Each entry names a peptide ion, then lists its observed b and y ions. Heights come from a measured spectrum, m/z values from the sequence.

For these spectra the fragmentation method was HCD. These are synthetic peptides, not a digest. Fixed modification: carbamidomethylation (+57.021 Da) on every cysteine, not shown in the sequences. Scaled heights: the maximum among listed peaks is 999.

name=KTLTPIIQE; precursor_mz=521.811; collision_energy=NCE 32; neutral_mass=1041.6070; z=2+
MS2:
148.06 : 340 y1
230.15 : 20 b2
271.17 : 20 b5++
276.12 : 300 y2
343.23 : 50 b3
389.20 : 90 y3
444.28 : 200 b4
541.33 : 130 b5
599.34 : 160 y5
654.42 : 999 b6
767.50 : 470 b7
895.56 : 90 b8

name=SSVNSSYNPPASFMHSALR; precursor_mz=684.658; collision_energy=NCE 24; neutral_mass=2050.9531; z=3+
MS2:
175.07 : 50 b2
175.12 : 30 y1
274.14 : 30 b3
359.24 : 10 y3
388.18 : 60 b4
431.22 : 20 y7++
446.27 : 20 y4
475.21 : 40 b5
558.78 : 80 y10++
583.33 : 30 y5
607.31 : 999 y11++
664.33 : 210 y12++
714.37 : 20 y6
745.86 : 130 y13++
789.38 : 190 y14++
832.90 : 230 y15++
839.35 : 30 b8
861.44 : 20 y7
889.92 : 280 y16++
939.45 : 30 y17++
948.47 : 30 y8
1116.56 : 60 y10
1213.61 : 100 y11
1327.66 : 20 y12

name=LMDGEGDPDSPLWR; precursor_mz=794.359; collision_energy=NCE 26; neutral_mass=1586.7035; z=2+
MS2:
175.12 : 60 y1
245.13 : 120 b2
360.16 : 100 b3
361.20 : 50 y2
417.18 : 30 b4
435.73 : 30 y7++
546.22 : 90 b5
571.34 : 170 y4
603.24 : 20 b6
614.78 : 20 y11++
658.37 : 210 y5
672.30 : 60 y12++
718.27 : 230 b7
737.82 : 60 y13++
773.39 : 30 y6
870.45 : 999 y7
930.35 : 20 b9
985.47 : 110 y8
1017.38 : 30 b10
1042.50 : 350 y9
1171.54 : 50 y10
1228.56 : 120 y11
1343.59 : 220 y12

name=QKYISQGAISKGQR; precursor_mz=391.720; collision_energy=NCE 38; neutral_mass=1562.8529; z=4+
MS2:
175.12 : 470 y1
244.65 : 210 y4++
257.16 : 30 b2
288.17 : 210 y5++
303.18 : 60 y2
344.71 : 120 y6++
360.20 : 719 y3
380.23 : 40 y7++
408.74 : 100 y8++
420.22 : 220 b3
488.29 : 420 y4
516.28 : 90 y10++
533.31 : 10 b4
575.33 : 999 y5
620.34 : 10 b5
688.41 : 190 y6
759.45 : 50 y7
816.47 : 130 y8
1031.56 : 20 y10

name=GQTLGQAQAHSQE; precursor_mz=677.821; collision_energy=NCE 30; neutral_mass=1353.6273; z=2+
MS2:
186.09 : 270 b2
276.12 : 170 y2
287.14 : 140 b3
457.24 : 110 b5
656.34 : 50 b7
699.31 : 470 y6
898.40 : 999 y8
955.42 : 200 y9
1068.51 : 50 y10
1079.52 : 230 b11
1169.55 : 70 y11